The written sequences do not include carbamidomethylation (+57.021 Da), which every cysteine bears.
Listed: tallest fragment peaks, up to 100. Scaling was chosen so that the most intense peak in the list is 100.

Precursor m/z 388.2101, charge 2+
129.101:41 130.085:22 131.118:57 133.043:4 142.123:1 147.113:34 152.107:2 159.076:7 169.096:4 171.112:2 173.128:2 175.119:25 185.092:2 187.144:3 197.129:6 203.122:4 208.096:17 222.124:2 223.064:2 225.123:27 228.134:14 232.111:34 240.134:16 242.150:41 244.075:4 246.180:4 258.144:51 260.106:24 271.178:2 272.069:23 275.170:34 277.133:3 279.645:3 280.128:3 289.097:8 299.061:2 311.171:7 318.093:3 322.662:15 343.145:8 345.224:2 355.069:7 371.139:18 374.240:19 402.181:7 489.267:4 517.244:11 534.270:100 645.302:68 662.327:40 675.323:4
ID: AVACNIK
Certainty: likely
Assigned peaks:
m/z 147.113: y1
m/z 374.240: y3
m/z 534.270: y4
m/z 171.112: b2
m/z 242.150: b3
m/z 402.181: b4
m/z 129.101: y1-H2O
m/z 130.085: y1-NH3
m/z 517.244: y4-NH3
m/z 133.043: imm. C(cam)

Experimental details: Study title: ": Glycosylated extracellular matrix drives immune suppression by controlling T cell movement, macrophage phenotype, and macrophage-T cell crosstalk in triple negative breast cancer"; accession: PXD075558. The sample derives from Homo sapiens. Digestion enzyme: trypsin. Instrument | Q Exactive.